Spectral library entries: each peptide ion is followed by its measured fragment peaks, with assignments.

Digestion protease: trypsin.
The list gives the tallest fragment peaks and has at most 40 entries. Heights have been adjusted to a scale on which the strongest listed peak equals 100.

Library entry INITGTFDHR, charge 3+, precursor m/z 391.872
    110.071 10 imm H
    120.082 19 imm F
    129.100 39
    136.076 11
    141.091 6
    143.118 47
    149.023 5
    159.090 8
    171.113 6
    173.129 19
    175.119 21 y(1)+
    177.101 6
    183.123 17
    200.136 28
    204.134 4
    211.120 7
    227.105 19
    228.135 12 b(2)+
    259.148 9
    293.218 10
    312.179 33 y(2)+
    368.230 3
    385.256 59
    466.338 7
    485.251 6
    514.299 15
    559.411 5
    574.270 8 y(4)+
    580.309 8
    582.304 22
    582.306 8
    611.352 100
    675.333 4
    684.374 7
    714.323 4
    732.344 20 y(6)+
    732.368 5
    815.377 10 y(7)-H2O+
    833.391 32 y(7)+
    833.416 7
Probability: 99%